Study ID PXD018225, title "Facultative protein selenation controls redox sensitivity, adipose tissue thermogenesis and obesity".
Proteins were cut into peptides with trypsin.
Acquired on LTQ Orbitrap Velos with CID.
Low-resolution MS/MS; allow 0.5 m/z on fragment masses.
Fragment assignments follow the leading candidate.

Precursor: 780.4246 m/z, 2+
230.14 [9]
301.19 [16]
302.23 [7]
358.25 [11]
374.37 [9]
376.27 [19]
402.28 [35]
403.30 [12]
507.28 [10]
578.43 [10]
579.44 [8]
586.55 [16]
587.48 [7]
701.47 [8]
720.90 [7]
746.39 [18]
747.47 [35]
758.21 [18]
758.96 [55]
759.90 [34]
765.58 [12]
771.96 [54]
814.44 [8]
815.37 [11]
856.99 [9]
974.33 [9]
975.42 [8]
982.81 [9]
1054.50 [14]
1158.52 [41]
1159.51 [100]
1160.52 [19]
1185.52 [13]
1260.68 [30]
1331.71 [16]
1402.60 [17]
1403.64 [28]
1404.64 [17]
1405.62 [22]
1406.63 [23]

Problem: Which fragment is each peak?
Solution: {"y1": 376.27, "y2": 507.28, "y3": 578.43, "y5": 746.39, "y8": 1158.52, "b1": 301.19, "b2": 402.28, "b5": 814.44, "y1-H2O": 358.25, "b2 13C": 403.30}

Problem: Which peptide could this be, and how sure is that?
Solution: (+229.16)-ATPSC(+125.05)PAAMK(+229.16) [0.99]

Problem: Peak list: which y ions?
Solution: y1, y2, y3, y5 and y8.

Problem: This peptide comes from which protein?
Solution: Transmembrane protein 214 (Tmem214, Q8BM55), residues 373 to 382.

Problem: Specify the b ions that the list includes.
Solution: b1, b2 and b5.

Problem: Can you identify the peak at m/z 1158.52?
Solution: Ion: y8. m/z: 1158.52. Corresponds to the last 8 residues (PSCPAAMK), charge 1+.